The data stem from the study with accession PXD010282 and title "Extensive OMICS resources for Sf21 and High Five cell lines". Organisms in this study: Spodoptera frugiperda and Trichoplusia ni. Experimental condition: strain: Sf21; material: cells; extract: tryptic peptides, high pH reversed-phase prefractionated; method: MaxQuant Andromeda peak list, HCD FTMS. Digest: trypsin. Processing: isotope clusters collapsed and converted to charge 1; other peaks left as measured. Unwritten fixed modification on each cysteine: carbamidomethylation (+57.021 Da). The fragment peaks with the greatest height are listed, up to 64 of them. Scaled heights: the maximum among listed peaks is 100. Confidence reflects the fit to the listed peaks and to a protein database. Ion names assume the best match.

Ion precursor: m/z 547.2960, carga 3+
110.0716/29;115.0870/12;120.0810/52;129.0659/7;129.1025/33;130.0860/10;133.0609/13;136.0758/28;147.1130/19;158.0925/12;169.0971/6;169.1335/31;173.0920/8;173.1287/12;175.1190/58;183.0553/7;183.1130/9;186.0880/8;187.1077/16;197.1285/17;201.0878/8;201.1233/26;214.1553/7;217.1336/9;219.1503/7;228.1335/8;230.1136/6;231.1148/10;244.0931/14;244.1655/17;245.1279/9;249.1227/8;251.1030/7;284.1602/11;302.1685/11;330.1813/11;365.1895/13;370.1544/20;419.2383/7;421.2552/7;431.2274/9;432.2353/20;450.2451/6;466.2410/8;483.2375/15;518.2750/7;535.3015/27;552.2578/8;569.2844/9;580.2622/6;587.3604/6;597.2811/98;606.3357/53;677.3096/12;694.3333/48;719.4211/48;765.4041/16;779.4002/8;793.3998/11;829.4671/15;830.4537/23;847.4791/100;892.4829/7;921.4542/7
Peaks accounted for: {"847.4791": "y7", "597.2811": "b5", "175.1190": "y1", "606.3357": "y5", "120.0810": "Imm-F", "694.3333": "b6", "719.4211": "y6", "169.1335": "internal PV-28", "110.0716": "Imm-H", "535.3015": "y4", "830.4537": "y7-17", "370.1544": "b3", "197.1285": "internal PV", "765.4041": "a7", "483.2375": "b4", "677.3096": "b6-17", "158.0925": "y1-17", "793.3998": "b7", "569.2844": "a5", "186.0880": "internal AN", "466.2410": "internal THLN", "228.1335": "internal LN", "421.2552": "y3", "518.2750": "y4-17", "921.4542": "b8"}
Candidates, best first:
#1 MTHLNPVQIANFVR (0.99)
Mods: none | Chemical formula: C73H118N22O19S | Calculated mass: 1638.8664 Da | Precursor mass error: -0.2 ppm | Explained intensity: 62% | Bond coverage: 10 of 13 | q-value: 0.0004 | Precursor neutral mass: 1638.866 Da | Order not fixed by the main ion series: M1-H3, F12-V13